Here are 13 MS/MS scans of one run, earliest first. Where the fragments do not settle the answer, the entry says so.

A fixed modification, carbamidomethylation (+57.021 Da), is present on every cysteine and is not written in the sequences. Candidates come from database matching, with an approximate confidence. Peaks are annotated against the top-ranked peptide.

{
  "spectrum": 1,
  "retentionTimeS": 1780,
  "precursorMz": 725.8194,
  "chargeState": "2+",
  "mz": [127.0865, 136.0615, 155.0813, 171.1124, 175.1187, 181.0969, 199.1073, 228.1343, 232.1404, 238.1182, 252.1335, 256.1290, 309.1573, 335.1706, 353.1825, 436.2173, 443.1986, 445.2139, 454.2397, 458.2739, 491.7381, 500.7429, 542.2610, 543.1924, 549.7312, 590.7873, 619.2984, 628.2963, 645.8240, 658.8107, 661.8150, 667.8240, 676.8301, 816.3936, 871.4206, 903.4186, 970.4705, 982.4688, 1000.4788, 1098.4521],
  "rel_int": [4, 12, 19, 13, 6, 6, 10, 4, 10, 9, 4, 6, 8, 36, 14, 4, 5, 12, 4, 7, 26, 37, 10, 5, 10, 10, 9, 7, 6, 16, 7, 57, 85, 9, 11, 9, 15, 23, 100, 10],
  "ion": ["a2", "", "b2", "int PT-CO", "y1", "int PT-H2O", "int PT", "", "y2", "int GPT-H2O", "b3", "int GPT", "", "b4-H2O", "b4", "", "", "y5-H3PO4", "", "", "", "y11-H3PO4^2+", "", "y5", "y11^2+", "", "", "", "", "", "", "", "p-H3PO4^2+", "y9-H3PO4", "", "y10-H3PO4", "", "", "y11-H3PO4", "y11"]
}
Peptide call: PGPTPSGTNVGSS(ph)GR, 65%; PGPTPSGTNVGS(ph)SGR, 35%
Same sequence; the site is what is uncertain.
Neutral mass: 1449.624 Da

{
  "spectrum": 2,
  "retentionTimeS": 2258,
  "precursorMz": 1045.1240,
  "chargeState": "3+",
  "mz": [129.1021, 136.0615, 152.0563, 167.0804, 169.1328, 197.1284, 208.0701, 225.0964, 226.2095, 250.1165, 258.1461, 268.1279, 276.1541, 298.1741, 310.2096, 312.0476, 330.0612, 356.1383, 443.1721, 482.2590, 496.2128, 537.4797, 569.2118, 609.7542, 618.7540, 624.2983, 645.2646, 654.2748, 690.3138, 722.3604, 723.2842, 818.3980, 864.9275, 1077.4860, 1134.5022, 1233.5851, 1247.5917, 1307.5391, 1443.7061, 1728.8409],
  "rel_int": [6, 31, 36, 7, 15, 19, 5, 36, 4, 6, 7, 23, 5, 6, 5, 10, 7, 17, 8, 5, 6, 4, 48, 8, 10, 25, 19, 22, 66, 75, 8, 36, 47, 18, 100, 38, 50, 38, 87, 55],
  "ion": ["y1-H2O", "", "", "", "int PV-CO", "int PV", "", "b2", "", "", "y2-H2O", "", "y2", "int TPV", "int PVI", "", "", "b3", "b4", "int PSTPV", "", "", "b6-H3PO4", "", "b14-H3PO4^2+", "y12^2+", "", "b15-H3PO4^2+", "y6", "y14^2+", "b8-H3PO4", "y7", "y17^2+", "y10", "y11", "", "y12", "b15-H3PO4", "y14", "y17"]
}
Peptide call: SHMSGS(ph)PGPGGSNTAPSTPVIGGSDKPGMEEK, 80%
Neutral mass: 3132.350 Da

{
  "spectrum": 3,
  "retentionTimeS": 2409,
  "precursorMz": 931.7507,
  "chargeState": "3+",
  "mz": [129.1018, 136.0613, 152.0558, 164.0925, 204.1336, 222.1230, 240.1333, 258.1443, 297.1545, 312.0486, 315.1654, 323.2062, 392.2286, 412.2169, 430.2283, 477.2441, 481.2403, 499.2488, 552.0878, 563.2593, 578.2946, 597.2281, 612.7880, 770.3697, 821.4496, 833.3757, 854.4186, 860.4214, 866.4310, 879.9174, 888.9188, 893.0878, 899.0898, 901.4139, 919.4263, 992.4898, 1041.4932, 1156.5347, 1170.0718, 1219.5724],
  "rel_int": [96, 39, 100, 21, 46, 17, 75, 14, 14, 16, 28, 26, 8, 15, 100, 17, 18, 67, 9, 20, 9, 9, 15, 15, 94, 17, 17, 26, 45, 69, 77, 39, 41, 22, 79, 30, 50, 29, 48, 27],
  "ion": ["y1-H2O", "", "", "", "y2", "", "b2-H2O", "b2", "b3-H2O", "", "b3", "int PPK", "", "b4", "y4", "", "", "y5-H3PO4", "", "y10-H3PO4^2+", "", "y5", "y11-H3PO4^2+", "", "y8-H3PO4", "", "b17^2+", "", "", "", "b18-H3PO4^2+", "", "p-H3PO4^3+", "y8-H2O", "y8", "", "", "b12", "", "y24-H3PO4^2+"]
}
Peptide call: EKGPTTGEGALDLSDVHS(ph)PPKS(ph)PEGK, 90%
PTMs: phosphorylation on S18 and phosphorylation on S22 | Error: -0.2 ppm | Bonds covered: 9 of 25 | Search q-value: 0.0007 | Neutral mass: 2792.230 Da | Order taken from the database: E1-K2, T5-D12, L13-H17, P19-K21, P23-E24, G25-K26

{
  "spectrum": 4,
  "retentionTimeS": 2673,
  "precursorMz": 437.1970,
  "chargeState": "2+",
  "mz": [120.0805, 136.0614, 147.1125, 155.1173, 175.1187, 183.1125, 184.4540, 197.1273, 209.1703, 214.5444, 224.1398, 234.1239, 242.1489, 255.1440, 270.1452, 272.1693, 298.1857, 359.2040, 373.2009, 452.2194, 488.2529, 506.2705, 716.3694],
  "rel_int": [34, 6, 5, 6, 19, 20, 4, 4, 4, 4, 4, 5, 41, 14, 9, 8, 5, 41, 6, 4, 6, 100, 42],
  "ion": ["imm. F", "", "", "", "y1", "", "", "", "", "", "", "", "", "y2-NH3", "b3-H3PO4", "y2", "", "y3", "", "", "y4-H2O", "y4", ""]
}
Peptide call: SS(ph)LFSPR, 65%; S(ph)SLFSPR, 30%
Same sequence; the site is what is uncertain.
Neutral mass: 872.379 Da

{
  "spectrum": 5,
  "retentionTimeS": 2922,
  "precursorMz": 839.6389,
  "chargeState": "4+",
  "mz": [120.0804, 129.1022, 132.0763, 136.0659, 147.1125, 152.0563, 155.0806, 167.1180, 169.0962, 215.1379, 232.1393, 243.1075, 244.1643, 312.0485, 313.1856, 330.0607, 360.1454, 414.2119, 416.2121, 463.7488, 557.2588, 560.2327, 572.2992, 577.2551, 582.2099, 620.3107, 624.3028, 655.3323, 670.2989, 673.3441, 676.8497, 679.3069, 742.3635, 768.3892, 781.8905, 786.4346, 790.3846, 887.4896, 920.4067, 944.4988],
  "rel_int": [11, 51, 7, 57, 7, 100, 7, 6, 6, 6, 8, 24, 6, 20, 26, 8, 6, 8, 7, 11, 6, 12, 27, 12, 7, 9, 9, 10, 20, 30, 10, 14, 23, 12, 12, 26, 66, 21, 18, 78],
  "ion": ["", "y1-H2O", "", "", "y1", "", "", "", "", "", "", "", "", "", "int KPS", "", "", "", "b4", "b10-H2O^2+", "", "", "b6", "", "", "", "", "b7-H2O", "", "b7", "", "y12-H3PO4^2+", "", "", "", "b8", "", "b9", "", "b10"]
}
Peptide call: KATDGVTLTGINQTGDQSLPS(ph)KPSSVS(ph)SYEK, 15%; KATDGVTLTGINQTGDQSLPS(ph)KPSSVSS(ph)YEK, 10%; KATDGVTLTGINQTGDQSLPSKPSS(ph)VSS(ph)YEK, 10%; KATDGVTLTGINQTGDQSLPSKPSS(ph)VS(ph)SYEK, 10%
Same sequence; the site is what is uncertain.
Neutral mass: 3354.526 Da

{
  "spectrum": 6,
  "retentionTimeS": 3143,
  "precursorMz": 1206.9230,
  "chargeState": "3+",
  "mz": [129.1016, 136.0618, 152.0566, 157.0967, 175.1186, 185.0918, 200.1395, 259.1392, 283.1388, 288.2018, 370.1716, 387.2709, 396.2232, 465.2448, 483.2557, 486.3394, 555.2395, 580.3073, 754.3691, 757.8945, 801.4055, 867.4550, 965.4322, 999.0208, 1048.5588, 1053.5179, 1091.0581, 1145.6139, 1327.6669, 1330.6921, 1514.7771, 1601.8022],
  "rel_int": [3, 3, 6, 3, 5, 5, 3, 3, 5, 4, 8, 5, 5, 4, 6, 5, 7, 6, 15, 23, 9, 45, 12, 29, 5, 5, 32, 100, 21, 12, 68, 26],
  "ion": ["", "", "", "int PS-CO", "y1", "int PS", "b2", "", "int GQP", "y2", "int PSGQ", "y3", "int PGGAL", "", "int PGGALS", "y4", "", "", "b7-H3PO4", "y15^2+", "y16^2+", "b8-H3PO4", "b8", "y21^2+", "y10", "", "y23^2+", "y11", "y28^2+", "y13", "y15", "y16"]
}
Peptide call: AKS(ph)QEEVLPSSTTPSPGGALSPSGQPSSSATEVVLR, 90%
PTMs: phosphorylation on S3 | Error: +0.3 ppm | Bonds covered: 13 of 35 | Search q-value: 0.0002 | Neutral mass: 3617.747 Da | Order taken from the database: A1-K2, S3-L8, P9-T13, P14-S15, P16-L20, P22-S23, G24-Q25, S27-E32

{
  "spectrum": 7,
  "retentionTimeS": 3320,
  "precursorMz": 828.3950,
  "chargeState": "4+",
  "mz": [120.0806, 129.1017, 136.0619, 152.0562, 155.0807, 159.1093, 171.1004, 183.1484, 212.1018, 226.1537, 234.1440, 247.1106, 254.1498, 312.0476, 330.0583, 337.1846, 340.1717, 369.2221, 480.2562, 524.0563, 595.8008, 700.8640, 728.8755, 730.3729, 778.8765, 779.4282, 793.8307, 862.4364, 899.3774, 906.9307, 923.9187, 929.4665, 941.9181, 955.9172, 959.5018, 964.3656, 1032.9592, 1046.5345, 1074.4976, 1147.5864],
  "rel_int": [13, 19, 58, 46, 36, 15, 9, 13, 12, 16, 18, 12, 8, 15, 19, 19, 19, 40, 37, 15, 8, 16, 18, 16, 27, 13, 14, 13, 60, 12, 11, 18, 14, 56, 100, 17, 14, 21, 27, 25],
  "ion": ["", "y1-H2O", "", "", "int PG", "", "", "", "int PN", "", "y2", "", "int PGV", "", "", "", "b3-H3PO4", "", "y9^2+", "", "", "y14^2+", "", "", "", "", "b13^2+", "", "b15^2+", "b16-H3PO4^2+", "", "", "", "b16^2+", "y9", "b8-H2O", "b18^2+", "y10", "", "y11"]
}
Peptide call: RNS(ph)PM(ox)AQTPPCHLPNIPGVTSPGTLIEDSK, 80%; RNSPM(ox)AQT(ph)PPCHLPNIPGVTSPGTLIEDSK, 10%
Same sequence; the site is what is uncertain.
Neutral mass: 3309.551 Da

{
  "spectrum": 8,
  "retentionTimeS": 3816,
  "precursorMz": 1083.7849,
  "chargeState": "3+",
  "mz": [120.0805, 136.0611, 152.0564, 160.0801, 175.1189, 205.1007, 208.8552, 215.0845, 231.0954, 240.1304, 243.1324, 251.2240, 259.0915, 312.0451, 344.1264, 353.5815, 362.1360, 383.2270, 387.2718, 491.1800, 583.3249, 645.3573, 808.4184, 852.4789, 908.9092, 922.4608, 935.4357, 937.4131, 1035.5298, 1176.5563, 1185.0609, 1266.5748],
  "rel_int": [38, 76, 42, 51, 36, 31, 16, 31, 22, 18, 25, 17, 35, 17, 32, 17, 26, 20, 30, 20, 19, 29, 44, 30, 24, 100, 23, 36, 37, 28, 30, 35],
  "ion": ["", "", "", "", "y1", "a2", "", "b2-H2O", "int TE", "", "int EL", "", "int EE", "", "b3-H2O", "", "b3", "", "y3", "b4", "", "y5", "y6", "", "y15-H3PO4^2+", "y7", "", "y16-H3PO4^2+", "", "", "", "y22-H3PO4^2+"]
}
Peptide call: MTEEEVEM(ox)LVAGHEDS(ph)NGCINYEELVR, 90%
PTMs: oxidation on M8 and phosphorylation on S16 | Error: -0.6 ppm | Bonds covered: 7 of 26 | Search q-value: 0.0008 | Neutral mass: 3248.333 Da | Order taken from the database: M1-E3, E5-I20, L25-V26

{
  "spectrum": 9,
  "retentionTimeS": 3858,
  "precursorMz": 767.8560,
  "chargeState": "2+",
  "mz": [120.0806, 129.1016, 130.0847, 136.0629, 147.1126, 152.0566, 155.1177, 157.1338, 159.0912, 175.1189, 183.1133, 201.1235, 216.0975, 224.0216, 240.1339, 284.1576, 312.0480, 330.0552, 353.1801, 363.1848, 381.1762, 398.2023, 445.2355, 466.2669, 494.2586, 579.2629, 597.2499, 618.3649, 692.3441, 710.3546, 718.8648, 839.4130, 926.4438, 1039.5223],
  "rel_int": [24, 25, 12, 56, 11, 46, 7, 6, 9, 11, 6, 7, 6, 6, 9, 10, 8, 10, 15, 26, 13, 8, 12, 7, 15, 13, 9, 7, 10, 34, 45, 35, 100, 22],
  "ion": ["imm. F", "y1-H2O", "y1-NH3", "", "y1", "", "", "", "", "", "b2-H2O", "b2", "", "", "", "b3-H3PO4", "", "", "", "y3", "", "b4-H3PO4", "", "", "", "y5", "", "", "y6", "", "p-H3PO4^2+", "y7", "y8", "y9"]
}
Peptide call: SLT(ph)NLSFLTDSEK, 55%; S(ph)LTNLSFLTDSEK, 40%
Same sequence; the site is what is uncertain.
Neutral mass: 1533.697 Da

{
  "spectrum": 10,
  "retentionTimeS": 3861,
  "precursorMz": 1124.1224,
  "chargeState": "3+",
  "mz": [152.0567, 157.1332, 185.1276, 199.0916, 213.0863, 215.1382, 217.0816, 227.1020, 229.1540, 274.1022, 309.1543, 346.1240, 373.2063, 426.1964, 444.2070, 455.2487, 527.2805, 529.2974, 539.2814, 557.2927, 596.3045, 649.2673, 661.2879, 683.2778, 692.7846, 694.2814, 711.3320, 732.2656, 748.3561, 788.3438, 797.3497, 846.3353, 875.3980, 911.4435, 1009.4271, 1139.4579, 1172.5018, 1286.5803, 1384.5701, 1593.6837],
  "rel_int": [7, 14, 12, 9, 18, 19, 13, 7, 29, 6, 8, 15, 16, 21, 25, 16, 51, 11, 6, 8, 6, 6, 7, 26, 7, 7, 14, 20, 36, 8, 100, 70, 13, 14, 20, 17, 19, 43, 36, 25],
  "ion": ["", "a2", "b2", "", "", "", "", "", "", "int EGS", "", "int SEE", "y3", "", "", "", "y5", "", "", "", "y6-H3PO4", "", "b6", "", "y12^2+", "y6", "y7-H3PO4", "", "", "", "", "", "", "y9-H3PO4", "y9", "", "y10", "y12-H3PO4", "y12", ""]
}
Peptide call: ALSEEMADTLEEGSAS(ph)PTSPDYSLDS(ph)PGPEK, 45%; ALSEEMADTLEEGSASPTS(ph)PDYSLDS(ph)PGPEK, 15%; ALSEEMADT(ph)LEEGSASPTSPDYSLDS(ph)PGPEK, 10%; ALSEEMADTLEEGS(ph)ASPTSPDYSLDS(ph)PGPEK, 10%
Same sequence; the site is what is uncertain.
Neutral mass: 3369.345 Da

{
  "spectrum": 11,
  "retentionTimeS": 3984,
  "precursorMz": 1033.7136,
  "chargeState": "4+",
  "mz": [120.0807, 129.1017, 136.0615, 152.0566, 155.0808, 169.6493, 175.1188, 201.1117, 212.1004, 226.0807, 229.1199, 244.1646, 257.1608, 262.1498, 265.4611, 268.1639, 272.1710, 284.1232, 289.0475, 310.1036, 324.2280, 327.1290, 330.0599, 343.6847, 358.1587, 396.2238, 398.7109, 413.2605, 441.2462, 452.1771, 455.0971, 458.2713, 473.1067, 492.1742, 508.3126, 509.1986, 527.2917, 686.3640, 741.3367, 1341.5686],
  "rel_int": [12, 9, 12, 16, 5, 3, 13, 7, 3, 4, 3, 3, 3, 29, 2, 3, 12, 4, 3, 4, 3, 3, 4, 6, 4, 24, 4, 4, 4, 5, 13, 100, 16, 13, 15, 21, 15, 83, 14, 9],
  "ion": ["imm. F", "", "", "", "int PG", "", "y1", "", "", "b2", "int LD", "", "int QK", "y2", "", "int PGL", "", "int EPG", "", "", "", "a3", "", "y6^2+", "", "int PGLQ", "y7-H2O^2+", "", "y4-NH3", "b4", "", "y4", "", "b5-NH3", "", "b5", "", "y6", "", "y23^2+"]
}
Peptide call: (pyro)-QNEPGLQTEDVQKPPLQMDNSVFLDDDS(ph)NQPMPVSR, 30%; (pyro)-QNEPGLQTEDVQKPPLQMDNS(ph)VFLDDDSNQPMPVSR, 25%
Same sequence; the site is what is uncertain.
Neutral mass: 4130.825 Da

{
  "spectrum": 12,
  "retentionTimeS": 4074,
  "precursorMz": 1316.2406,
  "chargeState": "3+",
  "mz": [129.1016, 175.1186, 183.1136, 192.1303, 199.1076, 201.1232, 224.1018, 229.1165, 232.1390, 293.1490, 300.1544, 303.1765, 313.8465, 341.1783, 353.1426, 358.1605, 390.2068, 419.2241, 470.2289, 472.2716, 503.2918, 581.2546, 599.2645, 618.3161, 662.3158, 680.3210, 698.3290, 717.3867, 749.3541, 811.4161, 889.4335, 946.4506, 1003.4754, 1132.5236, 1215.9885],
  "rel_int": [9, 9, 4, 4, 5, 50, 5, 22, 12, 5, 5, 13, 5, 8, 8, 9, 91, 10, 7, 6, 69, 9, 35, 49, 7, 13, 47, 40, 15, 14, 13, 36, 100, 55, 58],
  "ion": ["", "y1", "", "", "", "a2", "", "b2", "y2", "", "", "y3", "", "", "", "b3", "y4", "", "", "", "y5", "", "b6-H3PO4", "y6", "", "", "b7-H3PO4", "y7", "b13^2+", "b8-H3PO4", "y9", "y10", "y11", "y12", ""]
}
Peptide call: DLETGT(ph)VLFEIAKPCVSDQEEDEEEGGGDVDISAGR, 45%; DLETGTVLFEIAKPCVS(ph)DQEEDEEEGGGDVDISAGR, 25%; DLET(ph)GTVLFEIAKPCVSDQEEDEEEGGGDVDISAGR, 20%
Same sequence; the site is what is uncertain.
Neutral mass: 3945.700 Da

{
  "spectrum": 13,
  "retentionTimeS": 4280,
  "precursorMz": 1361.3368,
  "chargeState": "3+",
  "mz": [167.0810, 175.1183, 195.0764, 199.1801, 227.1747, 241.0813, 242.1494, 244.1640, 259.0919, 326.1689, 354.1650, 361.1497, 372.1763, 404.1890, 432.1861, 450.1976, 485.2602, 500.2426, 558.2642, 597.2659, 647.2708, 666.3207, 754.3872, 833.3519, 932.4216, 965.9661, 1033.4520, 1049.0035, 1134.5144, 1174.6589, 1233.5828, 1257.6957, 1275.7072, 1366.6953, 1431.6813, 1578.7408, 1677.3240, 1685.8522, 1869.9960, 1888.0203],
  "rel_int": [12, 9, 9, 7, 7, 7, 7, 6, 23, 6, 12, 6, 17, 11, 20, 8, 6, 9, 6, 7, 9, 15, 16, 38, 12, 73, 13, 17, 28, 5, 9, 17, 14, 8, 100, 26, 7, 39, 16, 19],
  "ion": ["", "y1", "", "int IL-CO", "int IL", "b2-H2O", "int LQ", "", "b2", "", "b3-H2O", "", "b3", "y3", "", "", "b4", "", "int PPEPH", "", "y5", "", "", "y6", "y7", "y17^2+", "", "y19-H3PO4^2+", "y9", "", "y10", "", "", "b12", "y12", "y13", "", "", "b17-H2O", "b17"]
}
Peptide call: EEILQPPEPHPVPPILTPS(ph)PPSAFPTVTTVWQDNDR, 85%
PTMs: phosphorylation on S19 | Error: +0.3 ppm | Bonds covered: 15 of 35 | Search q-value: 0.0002 | Neutral mass: 4080.989 Da | Order taken from the database: Q5-V12, P13-T17, P18-S19, P20-A23, P25-T26, Q32-D33, N34-D35

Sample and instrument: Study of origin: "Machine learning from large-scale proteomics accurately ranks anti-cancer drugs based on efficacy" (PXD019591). Material from Homo sapiens was analysed. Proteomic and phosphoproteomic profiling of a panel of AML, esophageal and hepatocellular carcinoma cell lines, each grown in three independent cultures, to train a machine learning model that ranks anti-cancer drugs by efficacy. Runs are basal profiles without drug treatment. Sample conditions: material: cancer cell line. Protease: trypsin. The spectra were recorded on Q Exactive Plus.